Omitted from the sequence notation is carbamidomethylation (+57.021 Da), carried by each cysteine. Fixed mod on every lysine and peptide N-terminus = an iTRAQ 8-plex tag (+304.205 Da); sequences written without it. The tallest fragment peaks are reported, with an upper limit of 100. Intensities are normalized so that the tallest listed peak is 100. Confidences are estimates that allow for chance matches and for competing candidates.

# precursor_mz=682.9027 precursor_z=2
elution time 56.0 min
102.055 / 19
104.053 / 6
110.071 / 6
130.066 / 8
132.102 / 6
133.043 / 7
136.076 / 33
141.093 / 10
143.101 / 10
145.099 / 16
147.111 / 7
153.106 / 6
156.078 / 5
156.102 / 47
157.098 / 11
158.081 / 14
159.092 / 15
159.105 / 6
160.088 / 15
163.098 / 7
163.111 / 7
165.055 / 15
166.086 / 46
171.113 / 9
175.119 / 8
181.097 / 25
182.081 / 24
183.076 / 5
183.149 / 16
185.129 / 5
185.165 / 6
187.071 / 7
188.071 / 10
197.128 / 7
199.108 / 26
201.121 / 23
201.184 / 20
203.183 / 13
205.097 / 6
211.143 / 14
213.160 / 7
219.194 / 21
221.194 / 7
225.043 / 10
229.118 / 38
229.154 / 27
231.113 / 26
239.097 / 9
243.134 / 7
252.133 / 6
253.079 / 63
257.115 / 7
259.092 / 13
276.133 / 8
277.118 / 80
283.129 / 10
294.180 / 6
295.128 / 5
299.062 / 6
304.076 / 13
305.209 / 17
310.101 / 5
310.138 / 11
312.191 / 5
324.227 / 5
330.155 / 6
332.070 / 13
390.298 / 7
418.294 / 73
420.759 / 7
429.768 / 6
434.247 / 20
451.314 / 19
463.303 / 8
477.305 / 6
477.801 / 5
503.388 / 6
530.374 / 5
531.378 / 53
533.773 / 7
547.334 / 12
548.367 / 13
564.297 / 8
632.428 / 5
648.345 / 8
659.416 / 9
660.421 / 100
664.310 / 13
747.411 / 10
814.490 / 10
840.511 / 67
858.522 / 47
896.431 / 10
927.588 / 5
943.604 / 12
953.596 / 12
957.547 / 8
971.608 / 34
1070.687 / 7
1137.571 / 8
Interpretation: LIEPTIVEF
Posterior probability: 99%
Error: +0.2 ppm | Explained intensity: 36% | Backbone bonds with an ion: 7 of 8 | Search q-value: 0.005 | Species: Penaeus vannamei
Assigned peaks: 102.055 = imm. E | 166.086 = y1 | 277.118 = y2-H2O | 294.180 = internal-PTI-H2O | 295.128 = y2 | 312.191 = internal-PTI | 390.298 = a1 | 418.294 = b1 | 503.388 = a2 | 531.378 = b2 | 632.428 = a3 | 660.421 = b3 | 840.511 = b5-H2O | 858.522 = b5 | 943.604 = a6 | 953.596 = b6-H2O | 971.608 = b6

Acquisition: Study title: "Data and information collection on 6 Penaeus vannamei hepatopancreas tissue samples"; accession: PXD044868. Sample species: Penaeus vannamei. Sample conditions: material: hepatopancreas; treatment: white spot syndrome virus infection; time: 12 h post infection. The digest was prepared with trypsin. Run on Q Exactive HF.